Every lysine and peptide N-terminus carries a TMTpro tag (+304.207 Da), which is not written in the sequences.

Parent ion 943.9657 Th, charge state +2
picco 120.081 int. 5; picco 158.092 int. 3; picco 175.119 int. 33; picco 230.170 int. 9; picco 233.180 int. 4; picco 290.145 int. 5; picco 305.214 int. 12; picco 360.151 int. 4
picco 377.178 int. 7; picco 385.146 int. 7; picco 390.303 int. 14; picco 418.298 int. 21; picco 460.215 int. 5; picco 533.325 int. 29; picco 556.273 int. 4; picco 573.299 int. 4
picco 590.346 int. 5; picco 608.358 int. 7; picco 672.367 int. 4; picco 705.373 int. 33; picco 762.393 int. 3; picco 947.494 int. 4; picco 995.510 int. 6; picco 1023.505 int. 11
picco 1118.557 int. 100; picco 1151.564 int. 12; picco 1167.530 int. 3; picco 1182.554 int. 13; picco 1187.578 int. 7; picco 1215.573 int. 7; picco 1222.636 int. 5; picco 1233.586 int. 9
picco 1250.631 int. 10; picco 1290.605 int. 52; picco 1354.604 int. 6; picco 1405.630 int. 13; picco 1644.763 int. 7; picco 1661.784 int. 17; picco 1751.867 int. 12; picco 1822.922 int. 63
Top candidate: IDGN(deam)GNFQVLM(ox)SDR (confident)
Modified residues: deamidation on N4 and oxidation on M11
Molecular formula: C73[13C]7H128N20[15N]2O28S
Bond coverage: 11 of 13
From protein: von Willebrand factor (Vwf, Q8CIZ8)
Protein positions: 140-153
Residues the ladder does not order: N6-F7, L10-M11
Identified fragments: imm. F at 120.081, y1-NH3 at 158.092, y1 at 175.119, y2 at 290.145, intact tag at 305.214, y3-NH3 at 360.151, y3 at 377.178, a1 at 390.303, b1 at 418.298, y4-CH4SO at 460.215, b2 at 533.325, y5-CH4SO at 573.299, b3 at 590.346, y6-CH4SO at 672.367, b4 at 705.373, b5 at 762.393, y8-CH4SO at 947.494, a7 at 995.510, b7 at 1023.505, y10-CH4SO at 1118.557, b8 at 1151.564, y10 at 1182.554, a9 at 1222.636, y11-CH4SO at 1233.586, b9 at 1250.631, y12-CH4SO at 1290.605, y12 at 1354.604, y13-CH4SO at 1405.630

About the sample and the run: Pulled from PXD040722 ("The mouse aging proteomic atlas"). The sample originates from Mus musculus. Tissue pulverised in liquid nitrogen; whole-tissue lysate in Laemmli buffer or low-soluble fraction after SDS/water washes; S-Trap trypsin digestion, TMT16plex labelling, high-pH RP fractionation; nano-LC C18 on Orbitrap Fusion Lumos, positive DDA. Recorded for this sample: strain: C57BL/6J; genotype: wild type; mixed in run: ages 6, 15, 24 and 30 months. The peptides come from proteins digested with trypsin. The experiment used Orbitrap Fusion Lumos as its mass spectrometer.